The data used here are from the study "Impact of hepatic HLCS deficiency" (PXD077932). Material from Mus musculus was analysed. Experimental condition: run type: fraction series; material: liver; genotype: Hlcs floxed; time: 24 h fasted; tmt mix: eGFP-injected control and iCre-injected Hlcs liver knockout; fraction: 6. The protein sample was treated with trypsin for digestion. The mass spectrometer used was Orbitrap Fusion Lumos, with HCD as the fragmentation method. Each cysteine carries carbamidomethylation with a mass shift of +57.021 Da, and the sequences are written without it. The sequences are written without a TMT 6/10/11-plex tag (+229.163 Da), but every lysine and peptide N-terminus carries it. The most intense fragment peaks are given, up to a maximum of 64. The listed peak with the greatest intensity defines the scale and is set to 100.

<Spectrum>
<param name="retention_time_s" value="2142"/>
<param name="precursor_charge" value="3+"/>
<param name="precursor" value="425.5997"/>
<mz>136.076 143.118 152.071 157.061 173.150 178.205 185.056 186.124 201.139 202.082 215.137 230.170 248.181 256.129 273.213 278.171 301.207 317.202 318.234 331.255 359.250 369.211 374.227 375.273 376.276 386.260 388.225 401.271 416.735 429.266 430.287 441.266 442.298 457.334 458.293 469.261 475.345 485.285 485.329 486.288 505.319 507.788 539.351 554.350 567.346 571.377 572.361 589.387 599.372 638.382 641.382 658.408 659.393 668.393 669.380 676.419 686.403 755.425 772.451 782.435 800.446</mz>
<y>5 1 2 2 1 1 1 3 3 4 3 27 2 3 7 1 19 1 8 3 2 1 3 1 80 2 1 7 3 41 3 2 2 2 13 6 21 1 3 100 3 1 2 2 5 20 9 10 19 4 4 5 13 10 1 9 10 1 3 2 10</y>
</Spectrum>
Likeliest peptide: AQGLSNVK
Match confidence: firm
Could also be: nothing close
Mods: only the fixed ones; Error: +1.0 ppm; Matched intensity: 84%; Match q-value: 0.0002; Protein match: Methyltransferase-like 26 (Mettl26, Q9DCS2); Protein positions: 73-80; Taxon: Mus musculus; Residues whose order the peaks leave open: none
Ions assigned:
376.276,y(1)
475.345,y(2)
589.387,y(3)
676.419,y(4)
301.207,b(1)
429.266,b(2)
486.288,b(3)
599.372,b(4)
686.403,b(5)
800.446,b(6)
359.250,y(1)-NH3
457.334,y(2)-H2O
571.377,y(3)-H2O
572.361,y(3)-NH3
658.408,y(4)-H2O
659.393,y(4)-NH3
469.261,b(3)-NH3
668.393,b(5)-H2O
669.380,b(5)-NH3
782.435,b(6)-H2O
273.213,a(1)
401.271,a(2)
458.293,a(3)
772.451,a(6)
202.082,int SN
230.170,cleaved tag